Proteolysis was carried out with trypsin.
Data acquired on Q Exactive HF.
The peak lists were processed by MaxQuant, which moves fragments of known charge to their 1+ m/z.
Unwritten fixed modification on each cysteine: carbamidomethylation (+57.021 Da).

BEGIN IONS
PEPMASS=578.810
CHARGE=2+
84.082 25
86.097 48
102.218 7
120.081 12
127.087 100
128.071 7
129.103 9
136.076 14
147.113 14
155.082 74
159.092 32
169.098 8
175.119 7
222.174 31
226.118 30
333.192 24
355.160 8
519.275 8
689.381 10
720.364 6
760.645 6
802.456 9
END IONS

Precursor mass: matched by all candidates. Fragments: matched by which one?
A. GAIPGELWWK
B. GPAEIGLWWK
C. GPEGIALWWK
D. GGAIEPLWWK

Candidate B. Matching b and y ions: 3 for A, 8 for B, 4 for C and 3 for D.

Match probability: 99%
Fragment ions: 84.08 -> imm. K-NH3 | 86.10 -> imm. L/I | 127.09 -> a2 | 129.10 -> y1-H2O | 147.11 -> y1 | 155.08 -> b2 | 159.09 -> imm. W | 169.10 -> int PA | 226.12 -> b3 | 333.19 -> y2 | 355.16 -> b4 | 519.28 -> y3 | 689.38 -> y5 | 802.46 -> y6